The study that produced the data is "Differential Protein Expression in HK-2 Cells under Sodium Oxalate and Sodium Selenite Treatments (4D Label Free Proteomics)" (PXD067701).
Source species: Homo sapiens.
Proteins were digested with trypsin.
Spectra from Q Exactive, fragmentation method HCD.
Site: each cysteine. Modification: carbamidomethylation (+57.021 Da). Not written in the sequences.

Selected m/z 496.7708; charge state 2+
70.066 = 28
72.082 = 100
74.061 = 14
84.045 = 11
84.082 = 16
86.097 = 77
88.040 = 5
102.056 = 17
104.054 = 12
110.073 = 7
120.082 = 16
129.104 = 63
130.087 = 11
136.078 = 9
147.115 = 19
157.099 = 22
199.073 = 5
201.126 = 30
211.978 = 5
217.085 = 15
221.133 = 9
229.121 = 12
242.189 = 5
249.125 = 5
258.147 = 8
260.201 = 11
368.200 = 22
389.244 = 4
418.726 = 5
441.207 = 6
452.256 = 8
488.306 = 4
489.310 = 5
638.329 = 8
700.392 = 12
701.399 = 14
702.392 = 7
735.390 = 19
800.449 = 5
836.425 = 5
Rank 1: GVTPWASFK [firm, 99%]
Molecular formula: C48H69N11O12 | Monoisotopic mass: 991.5127 Da | Precursor error: +14.4 ppm | Share of listed intensity explained: 60% | Bonds covered: 5 of 8 | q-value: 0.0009 | Source protein: A-kinase anchor protein 12 (AKAP12, Q02952) | Position in protein: 606-614 | Organism: Homo sapiens | Order not fixed by the main ion series: G1-V2, A6-F8
Peak identities: [(147.12, "y1"), (452.26, "y4"), (638.33, "y5"), (735.39, "y6"), (368.20, "y6++"), (836.43, "y7"), (418.73, "y7++"), (157.10, "b2"), (258.15, "b3"), (130.09, "y1-NH3"), (129.10, "a2"), (201.13, "internal VT"), (70.07, "imm. P"), (72.08, "imm. V"), (74.06, "imm. T"), (84.08, "imm. K-NH3"), (120.08, "imm. F")]